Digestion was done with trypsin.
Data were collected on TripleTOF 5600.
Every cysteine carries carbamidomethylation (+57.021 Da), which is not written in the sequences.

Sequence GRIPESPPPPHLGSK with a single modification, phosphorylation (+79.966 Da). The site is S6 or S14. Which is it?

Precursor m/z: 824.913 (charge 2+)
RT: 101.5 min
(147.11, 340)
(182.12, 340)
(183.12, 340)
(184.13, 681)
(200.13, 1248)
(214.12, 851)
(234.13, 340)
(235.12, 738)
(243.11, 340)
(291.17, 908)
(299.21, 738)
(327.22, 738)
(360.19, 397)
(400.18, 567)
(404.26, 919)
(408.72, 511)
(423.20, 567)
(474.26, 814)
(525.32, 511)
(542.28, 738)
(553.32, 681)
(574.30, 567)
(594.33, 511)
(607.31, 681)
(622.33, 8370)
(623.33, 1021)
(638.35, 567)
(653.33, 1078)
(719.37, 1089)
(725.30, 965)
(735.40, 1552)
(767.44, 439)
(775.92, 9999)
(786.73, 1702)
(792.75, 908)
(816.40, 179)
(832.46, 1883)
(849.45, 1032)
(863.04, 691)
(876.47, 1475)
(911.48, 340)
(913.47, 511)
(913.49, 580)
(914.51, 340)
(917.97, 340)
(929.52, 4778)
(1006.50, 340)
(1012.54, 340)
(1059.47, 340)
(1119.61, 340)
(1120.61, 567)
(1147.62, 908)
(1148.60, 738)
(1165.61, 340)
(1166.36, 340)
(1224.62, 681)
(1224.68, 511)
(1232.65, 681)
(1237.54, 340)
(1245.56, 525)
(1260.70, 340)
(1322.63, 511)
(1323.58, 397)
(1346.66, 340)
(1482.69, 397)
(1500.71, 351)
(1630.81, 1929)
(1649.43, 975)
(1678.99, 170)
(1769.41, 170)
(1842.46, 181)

Assigned site S6: GRIPES[Phospho]PPPPHLGSK. The observation of y7 at 735.40, y8 at 832.46 and y9 at 929.52 is consistent with S6 and inconsistent with S14.

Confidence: near certain
Peak assignments: 147.11 is y1, 235.12 is int PH, 291.17 is y3, 299.21 is a3, 327.22 is b3, 360.19 is b7-H3PO4++, 400.18 is b7-H2O++, 408.72 is b8-H3PO4++, 525.32 is a5, 553.32 is b5, 574.30 is b11-H3PO4++, 622.33 is b6-H3PO4, 638.35 is y6, 735.40 is y7, 775.92 is precursor-H3PO4++, 816.40 is precursor-NH3++, 832.46 is y8, 913.49 is b9-H3PO4, 929.52 is y9, 1147.62 is b11-H3PO4, 1224.62 is y12-H3PO4, 1245.56 is b11, 1260.70 is b12-H3PO4, 1322.63 is y12